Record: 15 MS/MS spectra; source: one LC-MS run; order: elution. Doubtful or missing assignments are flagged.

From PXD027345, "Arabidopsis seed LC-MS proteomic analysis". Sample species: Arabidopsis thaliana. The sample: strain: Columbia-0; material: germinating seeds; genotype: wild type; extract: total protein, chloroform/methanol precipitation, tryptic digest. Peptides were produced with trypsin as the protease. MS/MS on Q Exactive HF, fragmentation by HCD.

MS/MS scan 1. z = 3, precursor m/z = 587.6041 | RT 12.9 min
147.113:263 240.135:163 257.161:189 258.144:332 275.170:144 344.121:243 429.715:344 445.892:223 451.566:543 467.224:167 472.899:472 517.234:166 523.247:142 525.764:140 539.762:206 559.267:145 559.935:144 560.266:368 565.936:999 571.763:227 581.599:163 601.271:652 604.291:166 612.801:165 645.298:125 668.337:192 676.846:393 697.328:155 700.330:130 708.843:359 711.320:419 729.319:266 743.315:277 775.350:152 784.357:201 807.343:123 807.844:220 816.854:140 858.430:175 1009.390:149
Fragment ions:
- 147.113: y(1)+ +K
- 275.170: y(2)+ +Q
- 559.267: y(4)+ +M[Oxidation]H
- 708.843: y(11)++
- 344.121: b(5)+
- 601.271: b(12)++
- 743.315: b(14)++ +M[Oxidation]H
- 807.343: b(15)++ +Q
- 257.161: y(2)-H2O+
- 258.144: y(2)-NH3+
- 676.846: y(11)-CH4SO++
- 700.330: y(11)-NH3++
- 565.936: precursor-CH4SO+++
- 581.599: precursor-NH3+++
- 560.266: y(4)+ isotope
- 807.844: b(15)++ isotope
Candidate peptides:
#1 GGGGDPGRRFEDM[Oxidation]HQK selected as M+1, probability 0.70

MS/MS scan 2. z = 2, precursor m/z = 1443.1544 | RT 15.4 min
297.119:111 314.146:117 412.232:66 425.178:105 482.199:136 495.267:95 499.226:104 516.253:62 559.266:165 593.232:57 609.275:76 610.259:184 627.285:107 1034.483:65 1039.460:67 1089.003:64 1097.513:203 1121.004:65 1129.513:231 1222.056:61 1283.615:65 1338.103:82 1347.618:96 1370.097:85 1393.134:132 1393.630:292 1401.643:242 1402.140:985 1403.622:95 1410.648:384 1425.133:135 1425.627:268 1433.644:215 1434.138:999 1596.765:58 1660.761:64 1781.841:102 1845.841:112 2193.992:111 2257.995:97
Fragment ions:
- 412.232: y(3)+ +HQK
- 559.266: y(4)+ +M[Oxidation]
- 1034.483: y(8)+
- 1347.618: y(11)+ +GQQ
- 1660.761: y(14)+ +GQQ
- 1845.841: y(16)+ +GQ
- 1129.513: y(19)++ +PWE
- 1222.056: y(21)++ +GQ
- 314.146: b(3)+ +QGQ
- 499.226: b(5)+ +QG
- 627.285: b(6)+ +Q
- 1039.460: b(9)+ +PWE
- 495.267: y(4)-CH4SO+
- 1596.765: y(14)-CH4SO+
- 1781.841: y(16)-CH4SO+
- 1097.513: y(19)-CH4SO++
- 1121.004: y(19)-NH3++
- 1370.097: y(24)-NH3++
- 297.119: b(3)-NH3+
- 425.178: b(4)-NH3+
- 482.199: b(5)-NH3+
- 609.275: b(6)-H2O+
- 610.259: b(6)-NH3+
- 2193.992: b(20)-NH3+
- 1410.648: precursor-CH4SO++
- 1433.644: precursor-H2O++
- 1434.138: precursor-NH3++
Candidate peptides:
#1 QGQQGQPWEGQGQQGQQGFRDM[Oxidation]HQK selected as M+1, probability 0.90
PTMs: oxidation on M22
Theoretical neutral mass: 2883.2855 Da
Backbone bonds with an ion: 10 of 24
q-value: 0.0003

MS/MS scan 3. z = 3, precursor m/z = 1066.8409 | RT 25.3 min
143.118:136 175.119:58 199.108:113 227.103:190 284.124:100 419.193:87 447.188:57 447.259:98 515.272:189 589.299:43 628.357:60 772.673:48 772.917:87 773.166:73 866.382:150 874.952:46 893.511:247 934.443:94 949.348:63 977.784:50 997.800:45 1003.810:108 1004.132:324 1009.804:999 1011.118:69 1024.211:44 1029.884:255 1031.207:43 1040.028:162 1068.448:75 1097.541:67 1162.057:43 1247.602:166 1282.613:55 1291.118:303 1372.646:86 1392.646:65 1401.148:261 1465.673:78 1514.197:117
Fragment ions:
- 175.119: y(1)+ +R
- 515.272: y(4)+ +PGW
- 628.357: y(5)+ +I
- 893.511: y(7)+ +HK
- 447.259: y(7)++
- 874.952: y(15)++
- 1040.028: y(18)++ +QTT
- 1097.541: y(19)++ +D
- 1162.057: y(20)++ +E
- 1247.602: y(22)++ +GN
- 1291.118: y(23)++ +S
- 1372.646: y(24)++ +Y
- 1401.148: y(25)++ +G
- 1465.673: y(26)++ +E
- 1514.197: y(27)++ +P
- 1009.804: y(27)+++
- 1392.646: y(25)-NH3++
- 143.118: a(2)+
- 199.108: internal PE-CO
- 227.103: internal PE
- 284.124: internal PEG
- 447.188: internal PEGY
Candidate peptides:
#1 GLPEGYSGNEDQTTGIREGNNDHKIPGWR selected as M+1, probability 0.99
PTMs: none
Theoretical neutral mass: 3196.4922 Da
Backbone bonds with an ion: 14 of 28
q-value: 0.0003

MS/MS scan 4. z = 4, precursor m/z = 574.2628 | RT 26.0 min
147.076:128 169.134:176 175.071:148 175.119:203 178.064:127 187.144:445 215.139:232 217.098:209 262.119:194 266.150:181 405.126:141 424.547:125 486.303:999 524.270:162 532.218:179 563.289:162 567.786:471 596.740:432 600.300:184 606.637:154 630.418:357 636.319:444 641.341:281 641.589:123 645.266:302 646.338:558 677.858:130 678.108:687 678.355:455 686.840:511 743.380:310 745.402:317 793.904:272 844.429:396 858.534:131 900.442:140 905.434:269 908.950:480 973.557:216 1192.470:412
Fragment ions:
- 175.119: y(1)+ +R
- 486.303: y(4)+ +PTL
- 646.338: y(5)+ +C[Carbamidomethyl]
- 745.402: y(6)+ +V
- 905.434: y(7)+ +C[Carbamidomethyl]
- 532.218: b(8)++
- 1192.470: b(9)+ +E
- 596.740: b(9)++
- 645.266: b(10)++ +P
Candidate peptides:
#1 C[Carbamidomethyl]C[Carbamidomethyl]SELRQEEPVC[Carbamidomethyl]VC[Carbamidomethyl]PTLR selected as M+1, probability 0.90
PTMs: carbamidomethylation on C1, carbamidomethylation on C2, carbamidomethylation on C12 and carbamidomethylation on C14
Theoretical neutral mass: 2292.0119 Da
Backbone bonds with an ion: 8 of 17
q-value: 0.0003

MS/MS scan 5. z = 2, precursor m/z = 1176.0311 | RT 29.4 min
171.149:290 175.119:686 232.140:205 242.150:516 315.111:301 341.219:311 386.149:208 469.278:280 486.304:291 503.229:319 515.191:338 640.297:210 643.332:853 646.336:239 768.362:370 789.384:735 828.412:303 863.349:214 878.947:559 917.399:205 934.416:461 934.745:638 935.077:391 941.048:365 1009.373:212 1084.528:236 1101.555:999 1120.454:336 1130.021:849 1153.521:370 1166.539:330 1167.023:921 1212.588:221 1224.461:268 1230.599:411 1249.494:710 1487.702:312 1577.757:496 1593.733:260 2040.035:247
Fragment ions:
- 175.119: y(1)+ +R
- 232.140: y(2)+ +G
- 643.332: y(5)+ +PWQ
- 828.412: y(7)+ +GQ
- 1084.528: y(9)+ +QQ
- 1212.588: y(10)+ +Q
- 1577.757: y(14)-CH4SO+
- 1249.494: b(11)-H2O+
- 1167.023: precursor-H2O++
Candidate peptides:
#1 TFMDSQPM[Oxidation]QGQQQGQPWQGR, probability 0.55
#2 TFM[Oxidation]DSQPMQGQQQGQPWQGR, probability 0.30
Positional isomers that this scan does not fully resolve.

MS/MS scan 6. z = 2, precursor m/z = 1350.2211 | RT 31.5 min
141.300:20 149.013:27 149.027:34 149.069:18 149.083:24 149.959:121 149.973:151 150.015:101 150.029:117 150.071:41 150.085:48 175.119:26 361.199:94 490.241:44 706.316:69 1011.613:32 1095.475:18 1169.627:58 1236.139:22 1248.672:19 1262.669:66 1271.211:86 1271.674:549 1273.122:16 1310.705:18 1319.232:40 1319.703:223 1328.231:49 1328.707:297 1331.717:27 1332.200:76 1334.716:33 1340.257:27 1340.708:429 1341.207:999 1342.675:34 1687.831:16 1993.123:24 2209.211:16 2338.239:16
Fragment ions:
- 175.119: y(1)+ +R
- 361.199: y(2)+ +W
- 490.241: y(3)+ +E
- 706.316: y(5)+ +SE
- 1095.475: y(8)+ +PYE
- 1687.831: y(13)+
- 1236.139: y(20)++
- 1011.613: b(9)+
- 1993.123: b(17)+
- 2209.211: b(19)+ +SE
- 2338.239: b(20)+ +E
- 1169.627: b(20)++
- 1262.669: b(21)++ +W
- 1340.708: precursor-H2O++
- 1341.207: precursor-NH3++
Candidate peptides:
#1 VKGPFQVVRPPLRQ[Deamidated]PYESEEWR selected as M+1, probability 0.85
PTMs: deamidation on Q14
Theoretical neutral mass: 2697.4027 Da
Backbone bonds with an ion: 7 of 21

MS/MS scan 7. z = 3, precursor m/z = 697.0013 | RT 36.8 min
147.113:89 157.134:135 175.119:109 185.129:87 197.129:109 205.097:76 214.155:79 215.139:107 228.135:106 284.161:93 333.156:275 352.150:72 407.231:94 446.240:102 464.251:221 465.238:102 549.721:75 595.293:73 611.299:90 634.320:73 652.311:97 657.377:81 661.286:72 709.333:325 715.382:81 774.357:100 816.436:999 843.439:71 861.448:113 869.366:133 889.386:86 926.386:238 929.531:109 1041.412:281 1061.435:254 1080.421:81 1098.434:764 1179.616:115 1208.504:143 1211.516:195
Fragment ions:
- 147.113: y(1)+ +K
- 407.231: y(3)+ +PY
- 464.251: y(4)+ +G
- 205.097: b(2)+ +FG
- 333.156: b(3)+ +Q
- 446.240: b(4)+ +I
- 634.320: b(6)+ +ST
- 861.448: b(8)+ +VQ
- 715.382: b(7)-H2O+
- 843.439: b(8)-H2O+
Candidate peptides:
#1 FGQISTVQIGNGC[Carbamidomethyl]GGM[Oxidation]GPYK selected as M+2, probability 0.85
#2 FGQISTVQIGN[Deamidated]GC[Carbamidomethyl]GGM[Oxidation]GPYK selected as M+1, probability 0.05
A deamidated peptide is hard to tell from a heavier isotope of the unmodified one.
PTMs: carbamidomethylation on C13 and oxidation on M16
Theoretical neutral mass: 2085.9612 Da
Backbone bonds with an ion: 8 of 19
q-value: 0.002

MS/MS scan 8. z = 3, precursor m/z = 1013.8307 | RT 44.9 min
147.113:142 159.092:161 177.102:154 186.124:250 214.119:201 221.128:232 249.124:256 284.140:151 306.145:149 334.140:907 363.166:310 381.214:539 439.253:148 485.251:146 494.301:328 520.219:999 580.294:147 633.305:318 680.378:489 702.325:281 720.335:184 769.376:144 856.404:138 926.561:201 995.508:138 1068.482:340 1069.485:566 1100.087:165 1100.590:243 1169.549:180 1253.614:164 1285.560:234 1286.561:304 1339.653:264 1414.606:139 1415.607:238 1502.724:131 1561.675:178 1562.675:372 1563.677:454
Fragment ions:
- 147.113: y(1)+ +K
- 1169.549: y(9)+
- 1339.653: y(11)+ +GI
- 1502.724: y(12)+ +Y
- 485.251: b(4)+
- 1253.614: b(11)+
- 633.305: y(10)-NH3++
- 159.092: imm W
Candidate peptides:
#1 IFSHPDVAKEEPWYGIEQEYTLMQK selected as M+1, probability 0.90
PTMs: none
Theoretical neutral mass: 3037.4532 Da
Backbone bonds with an ion: 6 of 24
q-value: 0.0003

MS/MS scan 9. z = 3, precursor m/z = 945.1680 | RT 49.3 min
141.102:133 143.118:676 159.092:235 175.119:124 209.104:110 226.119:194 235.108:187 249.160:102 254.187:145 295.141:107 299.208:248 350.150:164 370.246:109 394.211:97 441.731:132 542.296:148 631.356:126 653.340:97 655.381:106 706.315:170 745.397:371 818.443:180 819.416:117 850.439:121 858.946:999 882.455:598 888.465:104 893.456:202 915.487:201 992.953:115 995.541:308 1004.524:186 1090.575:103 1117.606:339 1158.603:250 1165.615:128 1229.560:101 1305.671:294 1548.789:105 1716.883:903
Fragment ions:
- 175.119: y(1)+ +R
- 631.356: y(6)+
- 745.397: y(7)+ +N
- 882.455: y(8)+ +H
- 441.731: y(8)++
- 995.541: y(9)+ +L
- 1158.603: y(10)+ +Y
- 1305.671: y(11)+ +F
- 653.340: y(11)++
- 1548.789: y(14)+ +GSV
- 1716.883: y(16)+ +PA
- 858.946: y(16)++
- 915.487: y(17)++ +I
- 888.465: y(24)+++
- 299.208: b(2)+ +[Carbamidomethyl]-LK
- 370.246: b(3)+ +A
- 542.296: b(5)+ +GD
- 655.381: b(6)+ +I
- 818.443: b(7)+ +Y
- 1004.524: b(8)+ +W
- 1117.606: b(9)+ +I
- 850.439: y(16)-NH3++
- 141.102: b(2)-H2O++
- 143.118: a(1)+
- 226.119: internal PAG
- 350.150: internal YW
- 159.092: imm W
Candidate peptides:
#1 [Carbamidomethyl]-LKAGDIYWIPAGSVFYLHNTGLGQR, probability 0.50
#2 LK[Carbamidomethyl]AGDIYWIPAGSVFYLHNTGLGQR, probability 0.20
Positional isomers that this scan does not fully resolve.

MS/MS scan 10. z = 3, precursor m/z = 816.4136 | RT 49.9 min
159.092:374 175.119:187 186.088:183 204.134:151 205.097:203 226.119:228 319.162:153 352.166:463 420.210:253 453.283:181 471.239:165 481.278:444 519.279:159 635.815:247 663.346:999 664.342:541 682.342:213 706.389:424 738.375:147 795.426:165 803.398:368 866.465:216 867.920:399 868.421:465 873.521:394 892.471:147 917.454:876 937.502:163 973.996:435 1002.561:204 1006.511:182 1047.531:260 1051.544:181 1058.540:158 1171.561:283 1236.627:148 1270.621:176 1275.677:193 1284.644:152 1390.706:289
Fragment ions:
- 175.119: y(1)+ +R
- 663.346: y(5)+
- 803.398: y(14)++
- 867.920: y(15)++ +E
- 917.454: y(16)++ +V
- 973.996: y(17)++ +I
- 1047.531: y(18)++ +F
- 205.097: b(2)+ +FG
- 352.166: b(3)+ +F
- 868.421: y(15)++ isotope
Candidate peptides:
#1 FGFFIVEGEISEVRGDPEYVR selected as M+2, probability 0.90
PTMs: none
Theoretical neutral mass: 2444.2012 Da
Backbone bonds with an ion: 8 of 20
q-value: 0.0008

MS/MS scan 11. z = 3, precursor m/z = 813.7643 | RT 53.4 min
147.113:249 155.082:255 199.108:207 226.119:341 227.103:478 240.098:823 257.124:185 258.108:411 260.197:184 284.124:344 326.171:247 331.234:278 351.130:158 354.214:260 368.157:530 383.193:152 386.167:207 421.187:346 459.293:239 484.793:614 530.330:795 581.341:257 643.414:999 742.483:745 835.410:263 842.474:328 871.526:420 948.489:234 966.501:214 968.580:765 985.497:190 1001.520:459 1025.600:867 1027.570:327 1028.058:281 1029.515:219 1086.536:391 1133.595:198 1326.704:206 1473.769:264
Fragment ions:
- 147.113: y(1)+ +K
- 260.197: y(2)+ +L
- 331.234: y(3)+ +A
- 459.293: y(4)+ +Q
- 530.330: y(5)+ +A
- 643.414: y(6)+ +I
- 742.483: y(7)+ +V
- 871.526: y(8)+ +E
- 968.580: y(9)+ +P
- 484.793: y(9)++
- 1025.600: y(10)+ +G
- 1326.704: y(13)+ +N[Ammonia-loss]GF
- 1473.769: y(14)+ +F
- 258.108: b(2)+ +EQ
- 386.167: b(3)+ +Q
- 966.501: b(8)+
- 240.098: b(2)-H2O+
- 368.157: b(3)-H2O+
- 835.410: b(7)-H2O+
- 948.489: b(8)-H2O+
- 155.082: internal GP
- 199.108: internal PE-CO
- 226.119: internal QP
- 227.103: internal PE
- 257.124: internal QQ
- 284.124: internal GPE
- 326.171: internal PEV
- 354.214: internal PQK
- 383.193: internal GPEV
- 581.341: internal PQKNI
Candidate peptides:
#1 EQQPQKNIFN[Ammonia-loss]GFGPEVIAQALK, probability 0.70

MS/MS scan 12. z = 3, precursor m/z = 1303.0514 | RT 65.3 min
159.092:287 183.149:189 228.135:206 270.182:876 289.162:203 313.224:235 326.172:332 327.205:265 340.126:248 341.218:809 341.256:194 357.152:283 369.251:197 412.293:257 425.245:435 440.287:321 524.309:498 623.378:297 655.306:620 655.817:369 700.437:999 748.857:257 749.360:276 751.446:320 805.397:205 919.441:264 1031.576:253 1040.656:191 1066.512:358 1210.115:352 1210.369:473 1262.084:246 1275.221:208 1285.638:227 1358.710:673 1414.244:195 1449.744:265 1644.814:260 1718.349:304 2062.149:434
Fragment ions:
- 700.437: y(6)+
- 1040.656: y(9)+ +LNI
- 2062.149: y(18)+
- 1031.576: y(18)++
- 1358.710: y(25)++
- 270.182: b(3)+ +VGL
- 369.251: b(4)+ +V
- 440.287: b(5)+ +A
- 1414.244: y(26)-NH3++
- 341.256: a(4)+
- 412.293: a(5)+
- 326.172: internal PID
- 327.205: internal VVQ
- 341.218: internal QVL
- 524.309: internal PIDVV
- 623.378: internal PIDVVV
Candidate peptides:
#1 VGLVAPIDVVVQPGNTGLDPSQTSFFQVLNIPTKINK selected as M+1, probability 0.50
#2 VGLVAPIDVVVQ[Deamidated]PGNTGLDPSQTSFFQVLNIPTKINK, probability 0.10
A deamidated peptide is hard to tell from a heavier isotope of the unmodified one.

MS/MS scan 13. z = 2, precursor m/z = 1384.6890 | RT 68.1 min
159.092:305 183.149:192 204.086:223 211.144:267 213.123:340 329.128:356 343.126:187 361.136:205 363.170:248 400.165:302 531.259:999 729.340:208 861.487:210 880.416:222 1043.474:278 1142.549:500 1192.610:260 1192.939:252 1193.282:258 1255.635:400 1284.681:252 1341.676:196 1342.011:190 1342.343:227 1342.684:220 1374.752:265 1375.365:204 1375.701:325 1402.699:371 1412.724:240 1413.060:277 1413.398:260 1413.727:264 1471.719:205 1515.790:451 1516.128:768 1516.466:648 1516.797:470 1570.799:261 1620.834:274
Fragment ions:
- 363.170: y(3)+ +C[Carbamidomethyl]AL
- 531.259: y(5)+ +PA
- 880.416: b(8)+
- 1043.474: b(9)+ +Y
- 1142.549: b(10)+ +V
- 1255.635: b(11)+ +L
- 1402.699: b(12)+ +F
- 1471.719: b(13)-H2O+
- 1570.799: b(14)-H2O+
- 329.128: internal PAC[Carbamidomethyl]
- 400.165: internal PAC[Carbamidomethyl]A
Candidate peptides:
#1 TINIGEHDYVLFSVGPFAFEPAC[Carbamidomethyl]AL selected as M+1, probability 0.90
PTMs: carbamidomethylation on C23
Theoretical neutral mass: 2766.3363 Da
Backbone bonds with an ion: 7 of 24
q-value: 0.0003

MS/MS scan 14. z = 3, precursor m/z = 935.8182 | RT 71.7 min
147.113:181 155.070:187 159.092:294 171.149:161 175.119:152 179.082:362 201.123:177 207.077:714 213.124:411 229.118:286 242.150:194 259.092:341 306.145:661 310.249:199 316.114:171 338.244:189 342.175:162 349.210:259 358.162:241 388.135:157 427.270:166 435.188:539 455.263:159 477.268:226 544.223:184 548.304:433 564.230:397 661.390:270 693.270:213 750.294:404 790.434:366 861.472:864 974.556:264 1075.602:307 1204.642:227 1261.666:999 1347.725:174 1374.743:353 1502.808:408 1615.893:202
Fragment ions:
- 147.113: y(1)+ +K
- 349.210: y(3)+ +TT
- 477.268: y(4)+ +Q
- 548.304: y(5)+ +A
- 661.390: y(6)+ +I
- 790.434: y(7)+ +E
- 861.472: y(8)+ +A
- 974.556: y(9)+ +I
- 1075.602: y(10)+ +T
- 1204.642: y(11)+ +E
- 1261.666: y(12)+ +G
- 1374.743: y(13)+ +I
- 1502.808: y(15)+ +GA
- 1615.893: y(16)+ +L
- 207.077: b(1)+ +[Carbamyl]-Y
- 306.145: b(2)+ +V
- 435.188: b(3)+ +E
- 564.230: b(4)+ +E
- 693.270: b(5)+ +E
- 750.294: b(6)+ +G
- 179.082: a(1)+
- 201.123: internal VE-CO
- 229.118: internal VE
- 242.150: internal LGA
- 259.092: internal EE
- 316.114: internal EEG
- 358.162: internal VEE
- 388.135: internal EEE
Candidate peptides:
#1 [Carbamyl]-YVEEEGVGAGGVLGAIGETIAEIAQTTK, probability 0.90
PTMs: carbamylation on the N-terminus
Theoretical neutral mass: 2804.4080 Da
Precursor mass error: +8.8 ppm
Backbone bonds with an ion: 20 of 27
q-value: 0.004

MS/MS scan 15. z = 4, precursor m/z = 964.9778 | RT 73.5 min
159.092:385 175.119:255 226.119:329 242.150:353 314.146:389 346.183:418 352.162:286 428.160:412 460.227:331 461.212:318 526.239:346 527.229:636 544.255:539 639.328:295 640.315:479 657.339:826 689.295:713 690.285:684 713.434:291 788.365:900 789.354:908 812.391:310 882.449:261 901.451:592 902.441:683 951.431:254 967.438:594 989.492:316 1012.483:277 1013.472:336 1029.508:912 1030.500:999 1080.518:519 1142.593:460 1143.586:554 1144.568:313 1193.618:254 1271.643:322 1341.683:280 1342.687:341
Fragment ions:
- 175.119: y(1)+ +R
- 346.183: y(3)+ +GN
- 461.212: y(4)+ +N[Deamidated]
- 690.285: y(6)+ +ND
- 789.354: y(7)+ +V
- 902.441: y(8)+ +I
- 1030.500: y(9)+ +Q
- 1143.586: y(10)+ +I
- 1271.643: y(11)+ +Q
- 1342.687: y(12)+ +A
- 314.146: b(3)+ +QNA
- 544.255: b(5)+ +MV
- 657.339: b(6)+ +L
- 882.449: b(8)+ +PQ
- 1012.483: y(9)-H2O+
- 1013.472: y(9)-NH3+
- 428.160: b(4)-NH3+
- 526.239: b(5)-H2O+
- 527.229: b(5)-NH3+
- 639.328: b(6)-H2O+
- 640.315: b(6)-NH3+
- 226.119: internal PQ
- 242.150: internal QI
- 159.092: imm W
Candidate peptides:
#1 QNAMVLPQWNANANAILYVTDGEAQIQIVNDN[Deamidated]GNR selected as M+1, probability 0.85
PTMs: deamidation on N32
Theoretical neutral mass: 3854.8646 Da
Backbone bonds with an ion: 14 of 34